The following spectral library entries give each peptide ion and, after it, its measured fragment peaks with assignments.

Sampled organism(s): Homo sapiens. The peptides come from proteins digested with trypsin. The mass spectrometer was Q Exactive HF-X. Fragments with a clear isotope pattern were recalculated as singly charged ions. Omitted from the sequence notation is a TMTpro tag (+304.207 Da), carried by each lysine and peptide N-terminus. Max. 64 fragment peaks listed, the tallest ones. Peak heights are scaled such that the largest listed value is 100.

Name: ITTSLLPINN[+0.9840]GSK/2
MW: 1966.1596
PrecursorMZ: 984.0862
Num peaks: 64
110.072 9
136.076 6
183.149 4
230.170 27
232.177 5
233.180 11
305.214 34 tag ion
323.225 8
388.289 8
390.304 22 a1
418.299 60 b1
440.215 4 internal PINN[+0.9840]
442.274 6
451.320 41 y1
519.348 18 b2
522.358 16
538.353 7 y2
548.301 14
555.359 5
576.366 5
595.374 54 y3
602.385 5 b3-H2O
620.395 14 b3
621.428 7
626.396 9
679.431 5 a4
689.416 16 b4-H2O
707.427 42 b4
710.403 18 y4
739.480 5
792.517 18 a5
802.501 27 b5-H2O
805.419 4
820.511 61 b5
824.445 21 y5
825.434 16
836.519 7
874.444 8
905.600 8 a6
933.596 63 b6
937.529 5 y6
962.490 8
999.583 4
1016.572 6 y7-H2O
1017.554 5 y7-NH3
1034.582 100 y7
1077.519 37
1147.666 16 y8
1148.556 16
1231.593 18
1249.605 6
1266.632 5
1347.781 5 y10
1359.651 6
1377.662 8
1394.688 6
1418.807 4
1487.703 5
1505.719 11
1549.878 7 y12
1806.036 18
1811.053 14
1949.158 4
1967.173 23 precursor
Chance of being right: 99%

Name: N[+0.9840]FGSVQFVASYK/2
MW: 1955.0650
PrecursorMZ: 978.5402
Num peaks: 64
110.072 31
120.081 21 immonium F
136.076 14 immonium Y
138.055 15
156.077 6
159.092 8
174.153 6
175.119 31
179.170 6
183.149 8
211.144 5
212.103 5
230.170 59
232.177 8
233.180 24
248.194 5
252.135 5
272.171 5
276.216 5
288.203 16
300.451 10
305.214 53 tag ion
322.241 5
323.225 42
326.217 5
348.257 11
376.252 7
376.289 5
388.289 18
390.304 6
404.282 7
406.263 10
418.299 11
420.242 100 b1
434.258 5
451.321 83 y1
468.280 10
519.346 5
548.374 18
552.370 6
567.312 10 b2
614.383 18 y2
701.416 32 y3
711.365 16 b4
740.432 7
772.454 29 y4
775.502 5
782.437 8 a5
792.424 10 b5-H2O
795.478 7
810.435 9 b5
866.513 8
871.525 14 y5
938.491 10 b6
939.496 17
947.573 5
1018.591 13 y6
1057.565 10 a7
1085.560 20 b7
1184.630 20 b8
1256.670 9
1537.842 11
1795.919 6
1800.957 14
Chance of being right: 99%

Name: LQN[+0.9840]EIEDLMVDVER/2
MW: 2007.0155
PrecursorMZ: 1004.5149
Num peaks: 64
110.072 10
112.087 5 immonium R-NH3
116.071 6
120.081 7
158.093 9 y1-NH3
175.119 78 y1
187.108 3 internal VD-CO
201.124 4 internal DL-CO
215.103 3 internal VD
229.119 6 internal DL
230.170 23
232.177 5
233.180 8
245.077 5 internal N[+0.9840]E
269.125 5
287.135 7 y2-NH3
304.162 7 y2
305.214 32 tag ion
323.225 9
346.143 4 internal MVD
358.161 9 internal N[+0.9840]EI
386.203 4 y3-NH3
390.304 30 a1
403.230 100 y3
418.299 59 b1
451.321 11
487.203 3 internal N[+0.9840]EIE
501.231 7 y4-NH3
518.258 14 y4
518.363 5 a2
546.359 28 b2
564.369 9
617.326 6 y5
661.385 34 b3
715.315 3
748.367 9 y6
790.428 20 b4
861.451 95 y7
903.513 8 b5
959.452 4 y8-NH3
976.477 21 y8
1032.555 4 b6
1052.492 5
1105.522 7 y9
1147.582 21 b7
1218.605 17 y10
1260.667 7 b8
1329.636 17 y11-H2O
1347.648 81 y11
1373.625 6
1391.707 4 b9
1416.670 9
1444.664 5 y12-H2O
1445.653 9 y12-NH3
1462.675 30 y12
1573.708 9 y13-NH3
1590.735 9 y13
1605.806 4 b11
1829.868 15
1833.882 12
1846.888 46
1850.901 48
1877.888 4
2008.024 40 precursor
Chance of being right: 99%

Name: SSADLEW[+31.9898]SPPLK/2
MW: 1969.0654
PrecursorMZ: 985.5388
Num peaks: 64
110.072 3
136.076 3
175.119 6
179.170 2
212.103 2
229.129 3
230.170 20
232.177 6
233.180 7
283.140 2
305.214 16 tag ion
323.225 19
358.176 5
364.252 2 a1
388.288 4
392.247 15 b1
440.284 4
451.320 40 y1
452.285 2
454.303 2
462.248 3
468.278 15
479.279 6 b2
521.289 5
522.321 4 a3
529.346 2
538.353 7
548.302 2
550.316 8 b3
564.405 7 y2
580.342 4
581.363 28
592.327 12
597.374 3
598.374 5
602.388 3
603.390 6
661.458 25 y3
665.343 44 b4
666.452 3
684.406 2
694.447 19
750.433 2 a5
757.510 2
758.510 100 y4
764.448 24
778.428 19 b5
845.543 27 y5
875.488 2
879.476 7 a6
900.549 5
907.471 44 b6
923.492 5
993.550 2
1064.596 2
1067.516 3
1107.530 7 b7-H2O
1125.539 17 b7
1194.561 6 b8-H2O
1212.572 17 b8
1275.686 12
1796.953 2
1814.974 2
1952.058 5
Chance of being right: 90%